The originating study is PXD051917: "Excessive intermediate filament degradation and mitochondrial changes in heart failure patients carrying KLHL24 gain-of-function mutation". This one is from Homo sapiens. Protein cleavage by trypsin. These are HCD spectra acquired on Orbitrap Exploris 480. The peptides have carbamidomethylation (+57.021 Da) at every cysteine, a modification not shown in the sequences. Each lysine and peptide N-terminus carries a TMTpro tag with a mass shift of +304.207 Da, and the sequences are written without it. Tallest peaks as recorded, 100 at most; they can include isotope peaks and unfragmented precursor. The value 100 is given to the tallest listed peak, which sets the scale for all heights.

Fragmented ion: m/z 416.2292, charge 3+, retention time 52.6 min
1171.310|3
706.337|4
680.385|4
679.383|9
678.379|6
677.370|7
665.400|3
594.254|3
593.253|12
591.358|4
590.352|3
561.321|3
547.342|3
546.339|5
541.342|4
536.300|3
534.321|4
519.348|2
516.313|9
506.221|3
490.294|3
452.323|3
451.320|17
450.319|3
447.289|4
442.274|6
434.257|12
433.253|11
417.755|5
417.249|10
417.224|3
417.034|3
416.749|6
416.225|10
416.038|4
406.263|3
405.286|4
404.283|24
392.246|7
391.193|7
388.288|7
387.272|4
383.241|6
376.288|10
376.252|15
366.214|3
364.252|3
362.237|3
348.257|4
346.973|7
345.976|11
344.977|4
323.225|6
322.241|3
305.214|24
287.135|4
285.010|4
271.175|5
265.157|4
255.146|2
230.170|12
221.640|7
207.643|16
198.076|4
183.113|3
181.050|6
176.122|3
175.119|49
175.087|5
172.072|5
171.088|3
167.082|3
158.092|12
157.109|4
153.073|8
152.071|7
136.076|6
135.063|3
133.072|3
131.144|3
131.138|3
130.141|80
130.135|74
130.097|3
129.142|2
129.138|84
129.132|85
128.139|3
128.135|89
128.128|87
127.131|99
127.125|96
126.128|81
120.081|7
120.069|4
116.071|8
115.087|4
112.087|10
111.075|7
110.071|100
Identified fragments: 175.119 [y1] | 391.193 [y3] | 506.221 [y4] | 593.253 [y5] | 706.337 [y6] | 404.283 [b1] | 541.342 [b2] | 271.175 [b2++] | 157.109 [y1-H2O] | 158.092 [y1-NH3] | 287.135 [y2-NH3] | 376.288 [a1] | 416.225 [p+++] | 110.071 [immonium H] | 112.087 [immonium R-NH3] | 305.214 [intact tag] | 126.128 [tag reporter] | 127.125 [tag reporter] | 127.131 [tag reporter] | 128.128 [tag reporter] | 128.135 [tag reporter] | 128.139 [tag reporter] | 129.132 [tag reporter] | 129.138 [tag reporter] | 129.142 [tag reporter] | 130.135 [tag reporter] | 130.141 [tag reporter] | 131.138 [tag reporter] | 131.144 [tag reporter] | 111.075 [immonium H isotope] | 176.122 [y1 isotope] | 405.286 [b1 isotope] | 594.254 [y5 isotope]
Proposed sequence: VHLSDSER
Probability: 99%
Close rivals: nothing close
Chemical formula: C46[13C]7H88N14[15N]2O18
Theoretical neutral mass: 1245.6638 Da
Intensity explained: 75%
Order not fixed by the main ion series: S6-E7